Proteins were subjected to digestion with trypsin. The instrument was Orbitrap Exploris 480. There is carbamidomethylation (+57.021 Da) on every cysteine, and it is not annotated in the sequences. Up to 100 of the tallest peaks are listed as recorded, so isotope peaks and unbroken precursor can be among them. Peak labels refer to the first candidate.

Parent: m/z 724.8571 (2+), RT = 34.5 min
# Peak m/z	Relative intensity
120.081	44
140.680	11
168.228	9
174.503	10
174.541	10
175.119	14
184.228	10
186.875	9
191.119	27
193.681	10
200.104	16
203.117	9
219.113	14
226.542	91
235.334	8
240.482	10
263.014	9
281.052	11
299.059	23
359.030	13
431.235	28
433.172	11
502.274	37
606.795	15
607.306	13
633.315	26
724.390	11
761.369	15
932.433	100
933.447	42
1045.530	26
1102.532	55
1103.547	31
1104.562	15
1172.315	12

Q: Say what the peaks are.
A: 175.119 -> y1 +R, 431.235 -> y4 +GAQ, 502.274 -> y5 +A, 633.315 -> y6 +M, 761.369 -> y7 +Q, 932.433 -> y9 +GN, 1045.530 -> y10 +L, 1102.532 -> y11 +G, 219.113 -> b2 +FA, 191.119 -> a2, 200.104 -> int AQ, 120.081 -> F immonium

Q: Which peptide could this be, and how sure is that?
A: FAQGLGNQMAGAQR, 99%

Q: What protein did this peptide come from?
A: Eukaryotic translation initiation factor 3 subunit C (NIP1, A0A165SID9, Daedalea quercina), residues 837 to 850; the same sequence is also encoded elsewhere (other genes: 1).